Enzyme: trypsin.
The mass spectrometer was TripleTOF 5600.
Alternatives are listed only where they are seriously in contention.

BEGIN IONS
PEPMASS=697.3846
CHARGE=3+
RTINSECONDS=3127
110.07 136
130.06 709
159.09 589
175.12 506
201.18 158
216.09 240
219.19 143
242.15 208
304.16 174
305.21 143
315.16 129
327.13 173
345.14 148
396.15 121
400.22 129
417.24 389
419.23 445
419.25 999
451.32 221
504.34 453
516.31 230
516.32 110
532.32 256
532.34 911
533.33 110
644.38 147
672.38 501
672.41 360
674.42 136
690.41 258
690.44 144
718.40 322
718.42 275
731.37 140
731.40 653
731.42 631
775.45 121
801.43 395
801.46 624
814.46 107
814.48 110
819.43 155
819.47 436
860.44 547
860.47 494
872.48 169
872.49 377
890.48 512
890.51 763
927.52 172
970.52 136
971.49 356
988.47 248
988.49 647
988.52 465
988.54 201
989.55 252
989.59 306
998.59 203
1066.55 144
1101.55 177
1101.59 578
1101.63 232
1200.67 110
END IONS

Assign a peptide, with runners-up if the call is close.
{"(+304.21)-NLWTAVLQESQVLER": "99%"}

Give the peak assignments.
b1 = 419.25 | b2 = 532.34 | b5 = 890.51 | y6 = 731.40 | y8 = 988.49 | b4-H2O = 801.46 | immonium W = 159.09 | y9 = 1101.59 | y7 = 860.44 | y1 = 175.12 | a2 = 504.34 | b4 = 819.47 | y3 = 417.24 | b5-H2O = 872.49 | y8-NH3 = 971.49 | b6 = 989.59 | b3 = 718.42 | y4 = 516.31 | int(LQ) = 242.15 | y2 = 304.16 | int(QES-H2O) = 327.13 | int(QES) = 345.14 | y5 = 644.38 | y3-NH3 = 400.22 | y10 = 1200.67

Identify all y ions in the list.
y1, y2, y3, y4, y5, y6, y7, y8, y9 and y10.

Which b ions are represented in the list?
b1, b2, b3, b4, b5 and b6.

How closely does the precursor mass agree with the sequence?
The calculated value is m/z 697.3898, and the resulting error is -7.4 ppm.